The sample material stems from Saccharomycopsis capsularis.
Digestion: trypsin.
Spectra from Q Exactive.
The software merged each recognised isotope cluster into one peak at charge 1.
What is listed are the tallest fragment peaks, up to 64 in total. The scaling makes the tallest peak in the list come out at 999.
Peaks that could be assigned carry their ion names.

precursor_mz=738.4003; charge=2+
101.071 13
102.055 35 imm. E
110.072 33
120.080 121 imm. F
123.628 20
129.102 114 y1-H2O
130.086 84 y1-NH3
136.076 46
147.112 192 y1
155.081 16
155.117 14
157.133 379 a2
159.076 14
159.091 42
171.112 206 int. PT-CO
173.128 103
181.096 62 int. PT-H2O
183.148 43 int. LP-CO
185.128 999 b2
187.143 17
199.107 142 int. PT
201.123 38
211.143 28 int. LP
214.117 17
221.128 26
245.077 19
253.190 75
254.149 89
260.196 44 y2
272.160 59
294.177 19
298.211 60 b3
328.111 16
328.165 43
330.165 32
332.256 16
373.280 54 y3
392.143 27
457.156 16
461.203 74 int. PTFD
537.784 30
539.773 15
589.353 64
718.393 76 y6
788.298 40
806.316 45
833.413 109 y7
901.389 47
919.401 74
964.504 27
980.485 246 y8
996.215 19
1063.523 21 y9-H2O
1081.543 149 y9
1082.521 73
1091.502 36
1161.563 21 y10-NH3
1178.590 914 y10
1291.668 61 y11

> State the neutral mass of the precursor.
The value is 1474.786 Da, the product of (m/z − 1.00728) and 2.

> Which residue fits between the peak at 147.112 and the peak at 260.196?
Peak-to-peak difference 113.084; matches leucine or isoleucine (L/I), residue mass 113.084.

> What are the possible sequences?
IALPTFDSEELIK
Conf.: high, 98%
Could also be: n/a

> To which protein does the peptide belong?
Branched-chain-amino-acid aminotransferase (DASC09_051450, A0AAV5QUF0, Saccharomycopsis crataegensis), residues 144 to 156.

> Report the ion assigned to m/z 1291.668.
The ion y11 gives the peak at m/z 1291.668; it corresponds to the last 11 residues (LPTFDSEELIK), charge 1+.